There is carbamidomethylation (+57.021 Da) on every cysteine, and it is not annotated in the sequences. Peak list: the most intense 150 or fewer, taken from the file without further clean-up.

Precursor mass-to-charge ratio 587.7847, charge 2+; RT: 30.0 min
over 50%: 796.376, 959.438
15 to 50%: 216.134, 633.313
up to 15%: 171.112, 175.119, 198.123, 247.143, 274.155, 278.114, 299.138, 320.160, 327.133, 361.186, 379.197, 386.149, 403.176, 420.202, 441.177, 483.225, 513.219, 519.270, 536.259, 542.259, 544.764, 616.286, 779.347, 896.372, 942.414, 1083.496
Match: SKYYNVNMR, probability 0.99
Calculated monoisotopic mass: 1173.5601 Da | Mass error: -4.4 ppm | Matched intensity: 90% | Cleavages seen: 6 of 8 | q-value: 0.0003 | Protein: Proteoglycan 4 isoform X1 (LOC106584136, A0A1S3PA95) | Position in protein: 712-720 | Taxon: Salmo salar | Measured neutral mass: 1173.555 Da | Residues the ladder does not order: S1-K2, N7-M8
Identified fragments: y1 at 175.12, b2-18 at 198.12, b2 at 216.13, internal-YN at 278.11, internal-YY-28 at 299.14, internal-YY at 327.13, b3-18 at 361.19, b3 at 379.20, y3-17 at 403.18, y3 at 420.20, internal-YYN at 441.18, y4 at 519.27, b4 at 542.26, y5-17 at 616.29, y5 at 633.31, y6-17 at 779.35, y6 at 796.38, y7-17 at 942.41, y7 at 959.44

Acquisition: Sample source (organism): Salmo salar. Experimental condition: material: blood plasma. Digestion of the proteins employed trypsin. MS used: Q Exactive.